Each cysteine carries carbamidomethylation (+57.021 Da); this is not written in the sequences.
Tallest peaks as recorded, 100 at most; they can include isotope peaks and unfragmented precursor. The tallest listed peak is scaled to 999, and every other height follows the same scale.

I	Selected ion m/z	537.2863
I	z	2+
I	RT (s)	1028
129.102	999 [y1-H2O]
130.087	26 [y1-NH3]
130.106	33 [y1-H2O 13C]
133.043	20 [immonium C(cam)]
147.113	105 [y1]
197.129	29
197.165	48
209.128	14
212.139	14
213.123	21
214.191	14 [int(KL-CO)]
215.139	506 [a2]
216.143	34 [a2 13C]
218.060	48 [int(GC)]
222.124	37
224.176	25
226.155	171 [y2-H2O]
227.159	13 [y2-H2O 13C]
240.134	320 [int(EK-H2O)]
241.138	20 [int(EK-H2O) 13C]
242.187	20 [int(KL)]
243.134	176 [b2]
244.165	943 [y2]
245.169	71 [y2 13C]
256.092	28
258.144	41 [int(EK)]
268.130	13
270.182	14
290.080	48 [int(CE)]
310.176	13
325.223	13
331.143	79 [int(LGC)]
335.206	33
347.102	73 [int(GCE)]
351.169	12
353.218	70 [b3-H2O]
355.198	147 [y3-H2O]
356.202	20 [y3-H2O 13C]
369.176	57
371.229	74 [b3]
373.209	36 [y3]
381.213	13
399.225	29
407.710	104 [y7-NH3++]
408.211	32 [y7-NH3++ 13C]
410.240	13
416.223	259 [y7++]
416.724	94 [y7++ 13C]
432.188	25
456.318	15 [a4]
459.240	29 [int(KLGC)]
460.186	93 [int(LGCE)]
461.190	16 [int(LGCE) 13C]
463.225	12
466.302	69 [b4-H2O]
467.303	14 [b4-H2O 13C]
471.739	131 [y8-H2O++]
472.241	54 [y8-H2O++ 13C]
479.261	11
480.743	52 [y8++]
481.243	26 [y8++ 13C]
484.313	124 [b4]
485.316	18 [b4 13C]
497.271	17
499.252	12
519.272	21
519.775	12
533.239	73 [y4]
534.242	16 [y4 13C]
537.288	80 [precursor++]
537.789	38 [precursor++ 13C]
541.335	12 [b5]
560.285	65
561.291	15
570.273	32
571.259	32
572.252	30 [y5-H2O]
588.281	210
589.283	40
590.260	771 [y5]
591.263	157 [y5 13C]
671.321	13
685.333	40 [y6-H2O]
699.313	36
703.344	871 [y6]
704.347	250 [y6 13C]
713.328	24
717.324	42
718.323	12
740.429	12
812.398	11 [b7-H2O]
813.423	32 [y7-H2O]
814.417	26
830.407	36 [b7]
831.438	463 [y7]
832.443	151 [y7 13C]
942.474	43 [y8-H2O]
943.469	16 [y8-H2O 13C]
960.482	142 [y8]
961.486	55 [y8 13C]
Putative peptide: LEKLGCEPK
Posterior probability: 99%
Alternative assignments: none
Mods: only the fixed ones; Observed mass: 1072.558 Da; Residues the ladder does not order: none

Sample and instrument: Recorded for this sample: run type: standard. Fragmented using HCD. These are synthetic peptides, not a digest.